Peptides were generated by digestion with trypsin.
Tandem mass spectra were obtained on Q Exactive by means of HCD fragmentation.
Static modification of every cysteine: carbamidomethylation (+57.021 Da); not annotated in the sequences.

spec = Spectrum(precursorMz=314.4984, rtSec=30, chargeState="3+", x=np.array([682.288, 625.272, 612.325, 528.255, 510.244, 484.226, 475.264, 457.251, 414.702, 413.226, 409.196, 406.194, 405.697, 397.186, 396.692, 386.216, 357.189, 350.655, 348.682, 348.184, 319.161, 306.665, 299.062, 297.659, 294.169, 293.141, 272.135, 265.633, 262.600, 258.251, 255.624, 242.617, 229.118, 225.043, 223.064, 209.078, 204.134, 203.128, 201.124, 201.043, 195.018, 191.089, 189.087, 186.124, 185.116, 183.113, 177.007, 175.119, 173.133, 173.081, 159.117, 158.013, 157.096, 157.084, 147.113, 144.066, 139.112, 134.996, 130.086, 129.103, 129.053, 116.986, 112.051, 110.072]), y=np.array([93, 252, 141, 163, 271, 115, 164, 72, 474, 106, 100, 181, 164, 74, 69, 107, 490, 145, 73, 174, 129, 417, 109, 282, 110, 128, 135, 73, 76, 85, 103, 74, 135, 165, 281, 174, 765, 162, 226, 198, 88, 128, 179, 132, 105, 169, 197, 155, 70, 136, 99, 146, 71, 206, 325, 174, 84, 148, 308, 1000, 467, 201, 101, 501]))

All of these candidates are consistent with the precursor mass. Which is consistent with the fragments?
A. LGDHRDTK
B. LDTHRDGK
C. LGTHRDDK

B, namely LDTHRDGK.

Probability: 0.99
Labelled peaks: immonium H at 110.072, y1-H2O at 129.103, y1-NH3 at 130.086, y1 at 147.113, y2-H2O at 186.124, a2 at 201.124, y2 at 204.134, b2 at 229.118, int. RD at 272.135, int. HR at 294.169, y5-H2O^2+ at 297.659, y5^2+ at 306.665, y3 at 319.161, y6-H2O^2+ at 348.184, y6^2+ at 357.189, y7-H2O^2+ at 405.697, int. HRD at 409.196, y7^2+ at 414.702, y4-H2O at 457.251, y4 at 475.264, int. DTHR at 510.244, y5 at 612.325